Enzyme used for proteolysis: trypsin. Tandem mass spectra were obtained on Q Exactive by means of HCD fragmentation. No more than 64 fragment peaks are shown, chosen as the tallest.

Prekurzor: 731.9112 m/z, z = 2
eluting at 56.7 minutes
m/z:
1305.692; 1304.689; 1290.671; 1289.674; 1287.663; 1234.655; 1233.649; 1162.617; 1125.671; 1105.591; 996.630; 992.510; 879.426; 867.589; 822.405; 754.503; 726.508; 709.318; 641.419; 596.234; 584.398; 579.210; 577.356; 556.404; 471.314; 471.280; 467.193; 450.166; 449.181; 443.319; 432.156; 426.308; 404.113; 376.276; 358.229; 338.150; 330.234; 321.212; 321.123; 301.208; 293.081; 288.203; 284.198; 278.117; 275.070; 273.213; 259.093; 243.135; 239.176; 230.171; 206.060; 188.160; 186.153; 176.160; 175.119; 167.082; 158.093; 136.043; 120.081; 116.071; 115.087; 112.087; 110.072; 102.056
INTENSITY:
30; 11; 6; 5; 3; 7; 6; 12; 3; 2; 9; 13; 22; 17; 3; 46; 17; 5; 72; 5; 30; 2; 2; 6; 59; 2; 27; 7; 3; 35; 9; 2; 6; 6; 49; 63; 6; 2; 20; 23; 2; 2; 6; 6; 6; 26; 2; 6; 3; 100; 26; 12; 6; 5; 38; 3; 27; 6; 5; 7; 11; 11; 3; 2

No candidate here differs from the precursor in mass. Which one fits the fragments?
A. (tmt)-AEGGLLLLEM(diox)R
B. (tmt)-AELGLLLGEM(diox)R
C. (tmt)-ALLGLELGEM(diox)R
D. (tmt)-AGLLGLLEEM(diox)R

Answer: D
b and y ions matched: 7 for A, 7 for B, 9 for C and 19 for D.

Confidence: strong
Assigned peaks:
m/z 230.171: cleaved tag
m/z 641.419: b5
m/z 338.150: y2
m/z 471.314: b3
m/z 358.229: b2
m/z 754.503: b6
m/z 175.119: y1
m/z 443.319: a3
m/z 584.398: b4
m/z 467.193: y3
m/z 158.093: y1-NH3
m/z 273.213: a1
m/z 301.208: b1
m/z 879.426: y7
m/z 321.123: y2-NH3
m/z 726.508: a6
m/z 867.589: b7
m/z 992.510: y8
m/z 1162.617: y10
m/z 112.087: Imm-R-NH3
m/z 996.630: b8
m/z 450.166: y3-NH3
m/z 243.135: internal-LE
m/z 330.234: a2
m/z 556.404: a4
m/z 284.198: internal-GLL
m/z 275.070: internal-EM(diox)-H2O
m/z 709.318: y5
m/z 596.234: y4
m/z 822.405: y6
m/z 1125.671: b9
m/z 449.181: y3-H2O
m/z 579.210: y4-NH3
m/z 1105.591: y9
m/z 259.093: internal-EE
m/z 293.081: internal-EM(diox)
m/z 102.056: Imm-E